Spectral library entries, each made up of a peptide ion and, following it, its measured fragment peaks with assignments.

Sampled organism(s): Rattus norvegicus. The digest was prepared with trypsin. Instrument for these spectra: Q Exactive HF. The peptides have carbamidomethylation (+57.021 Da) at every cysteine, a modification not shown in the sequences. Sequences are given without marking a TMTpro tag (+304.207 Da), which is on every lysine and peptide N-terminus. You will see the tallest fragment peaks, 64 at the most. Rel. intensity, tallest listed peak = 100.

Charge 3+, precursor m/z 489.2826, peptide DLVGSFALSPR
110.071	3	?
115.087	2	?
120.081	98	imm F
136.076	7	?
140.082	3	?
145.061	3	GS internal
157.097	2	VG internal
157.134	3	AL-CO internal
158.092	2	y1-NH3
169.134	3	?
175.119	11	y1
185.129	2	AL internal
189.102	2	?
191.118	6	FA-CO internal
197.129	2	?
207.113	10	SF-CO internal
212.140	2	?
219.113	4	FA internal
230.170	2	?
235.108	4	SF internal
246.124	6	?
251.151	3	?
255.145	23	y2-NH3
272.172	12	y2
274.119	6	GSF-H2O internal
292.130	2	GSF internal
305.215	3	tag ion
324.167	2	?
342.177	8	y3-NH3
348.257	3	?
359.204	27	y3
363.167	3	GSFA internal
376.288	2	?
398.219	5	?
404.283	4	?
418.299	2	?
420.242	69	b1
442.277	2	?
451.320	4	?
454.278	4	y4-H2O
472.288	53	y4
505.331	12	a2
532.320	2	?
533.326	100	b2
543.325	69	y5
604.399	6	a3
632.394	31	b3
640.363	2	?
689.416	24	b4
690.394	19	y6
748.453	6	a5
758.437	36	b5-H2O
776.446	25	b5
778.426	4	?
803.427	3	?
816.436	12	y8-H2O
834.447	41	y8
877.511	5	?
895.522	2	?
898.502	2	?
905.506	2	b6-H2O
931.485	3	?
994.553	2	b7
998.533	2	?
Assignment confidence: 99%

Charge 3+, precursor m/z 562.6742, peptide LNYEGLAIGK
110.071	2	?
120.081	2	?
136.076	15	imm Y
143.118	4	GL-CO internal
157.134	7	LA-CO internal
171.113	3	GL internal
185.128	2	LA internal
187.071	1	EG internal
230.170	4	?
233.180	2	?
242.150	2	GLA internal
293.113	2	YE internal
305.214	5	tag ion
350.135	2	YEG internal
388.288	2	?
390.304	2	a1
418.299	8	b1
449.268	1	?
451.320	14	y1
507.339	3	?
508.341	71	y2
531.338	1	?
532.342	27	b2
547.316	1	?
548.373	5	?
620.423	1	?
621.426	25	y3
650.383	3	?
660.401	1	?
667.410	5	a3
692.463	12	y4
694.403	1	?
695.405	27	b3
717.422	2	?
796.452	2	a4
807.421	2	b4-NH3
824.447	21	b4
853.473	1	a5
862.567	1	y6
863.458	2	b5-H2O
864.442	3	b5-NH3
880.466	4	?
881.469	100	b5
966.558	6	a6
994.553	14	b6
1019.483	1	?
1037.595	1	a7
1065.590	13	b7
1079.516	2	?
1188.636	1	?
1528.846	1	?
Assignment confidence: 99%

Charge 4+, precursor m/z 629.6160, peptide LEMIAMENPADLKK
141.102	3	?
175.090	5	AM-CO internal
203.085	3	AM internal
226.082	3	EN-H2O internal
230.170	6	?
244.093	3	EN internal
261.090	6	EM internal
284.124	7	PAD internal
305.214	6	tag ion
381.719	3	?
388.288	6	?
418.299	7	b1
429.735	3	?
451.320	18	y1
547.341	32	b2
562.316	9	?
650.386	6	a3
661.383	8	?
677.379	3	?
678.381	100	b3
744.421	7	?
761.958	5	y8^2
762.434	4	?
763.472	6	a4
791.465	63	b4
829.510	5	PADLK internal
836.569	3	?
841.587	4	?
862.502	89	b5
875.472	3	?
876.474	11	?
883.622	17	y2
951.598	4	?
954.607	3	?
956.612	4	?
975.542	8	?
993.543	10	b6
996.706	21	y3
1022.634	3	?
1026.648	6	?
1071.557	3	?
1111.733	31	y4
1119.687	13	?
1122.585	7	b7
1123.700	31	?
1159.621	3	?
1182.770	23	y5
1192.754	3	?
1233.730	4	?
1236.625	4	b8
1237.744	7	?
1248.711	3	?
1261.814	4	y6-H2O
1279.823	98	y6
1349.767	3	?
1359.812	5	?
1366.784	3	?
1376.839	4	y7-NH3
1393.865	19	y7
1404.834	12	?
1504.885	8	y8-H2O
1533.877	8	?
1653.949	5	y9
1887.128	3	?
Assignment confidence: 99%

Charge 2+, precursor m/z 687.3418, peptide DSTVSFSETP
110.071	19	?
116.071	54	y1
117.066	5	?
120.081	68	imm F
136.076	5	?
141.102	6	?
155.082	13	?
157.097	34	?
169.097	10	?
175.119	5	?
185.092	8	?
185.165	5	?
199.071	5	SE-H2O internal
199.108	7	y2-H2O
207.113	11	SF-CO internal
213.087	16	?
213.160	5	?
214.119	5	?
217.082	14	SE internal
217.097	7	SF-H2O internal
217.118	22	y2
229.118	7	?
230.170	12	?
235.108	8	SF internal
242.114	19	?
255.109	9	?
256.166	23	?
304.129	18	?
305.215	15	tag ion
310.140	5	?
318.130	8	SET internal
323.225	16	?
345.193	5	?
388.288	6	?
388.709	13	?
409.241	5	?
418.246	5	?
418.298	7	?
420.242	12	b1
451.320	38	?
507.274	10	b2
517.310	6	?
580.362	31	?
590.311	16	b3-H2O
608.321	53	b3
651.400	21	?
679.395	12	a4
689.379	9	b4-H2O
707.390	66	b4
748.453	100	?
776.411	56	b5-H2O
794.422	64	b5
835.487	8	?
892.506	13	?
913.496	9	a6
923.480	13	b6-H2O
941.489	12	b6
989.559	57	?
1010.512	18	b7-H2O
1028.523	10	b7
1054.554	29	?
1157.564	8	b8
1212.708	6	?
1216.718	17	?
Assignment confidence: 99%

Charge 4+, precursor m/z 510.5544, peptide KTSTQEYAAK
110.071	1	?
115.087	3	AA-CO internal
119.049	3	?
136.076	65	imm Y
143.082	2	AA internal
153.066	3	?
207.113	3	YA-CO internal
230.114	1	TQ internal
230.170	4	?
233.180	2	?
235.108	2	YA internal
241.082	3	?
247.108	2	?
258.109	2	QE internal
265.118	1	?
305.214	3	tag ion
323.225	2	?
388.288	2	?
451.320	35	y1
513.333	2	?
521.354	1	?
522.358	46	y2
522.840	2	?
593.394	28	y3
619.866	2	?
633.371	1	b6-H2O^2
737.516	7	b1
756.458	7	y4
838.564	15	b2
885.495	1	y5
889.575	1	?
897.602	2	a3
907.586	7	b3-H2O
925.596	16	b3
982.615	2	?
990.622	2	?
994.567	2	?
998.580	5	?
998.649	7	a4
1006.647	1	?
1008.633	16	b4-H2O
1026.644	26	b4
1095.615	2	?
1099.630	4	?
1110.604	1	?
1110.675	2	?
1118.681	1	?
1123.609	6	?
1126.707	12	a5
1127.624	12	?
1136.692	5	b5-H2O
1154.703	48	b5
1230.698	2	?
1255.751	22	a6
1258.675	1	?
1266.720	5	b6-NH3
1283.745	100	b6
1285.668	1	y9-NH3
1290.686	2	?
1401.790	1	?
1418.814	6	a7
1429.785	2	b7-NH3
1446.809	13	b7
1517.846	2	b8
Assignment confidence: 99%

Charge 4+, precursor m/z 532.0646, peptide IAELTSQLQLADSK
120.081	6	?
143.118	4	?
175.071	3	?
187.071	3	AD internal
197.128	6	LT-H2O internal
214.155	4	QL-CO internal
215.139	3	LT internal
216.098	13	SQ internal
225.123	4	?
230.170	6	?
242.150	12	QL internal
299.135	3	TSQ-H2O internal
305.215	10	tag ion
317.146	5	TSQ internal
329.182	5	SQL internal
353.182	4	?
370.209	3	QLQ internal
388.288	4	?
390.304	8	a1
418.298	33	b1
419.258	55	y5^2
430.230	5	LTSQ internal
450.777	4	?
451.320	38	y1
489.336	32	b2
491.279	5	?
504.347	27	?
538.352	44	y2
558.289	3	?
580.846	3	?
590.383	6	a3
604.362	3	?
617.377	5	?
618.378	100	b3
653.380	51	y3
671.372	3	?
703.472	3	a4
706.405	7	y4-H2O
707.391	4	y4-NH3
708.389	9	?
724.417	29	y4
731.463	44	b4
779.463	3	?
806.458	4	?
807.458	11	?
814.500	12	b5-H2O
819.490	3	y5-H2O
832.510	25	b5
837.501	14	y5
873.535	3	?
883.520	12	?
901.532	16	b6-H2O
918.558	3	?
919.542	5	b6
947.548	3	y6-H2O
948.534	3	y6-NH3
965.559	4	y6
1011.580	18	?
1029.591	15	b7-H2O
1047.601	8	b7
1062.673	32	?
1124.664	4	?
1142.675	7	b8-H2O
1269.732	10	?
Assignment confidence: 99%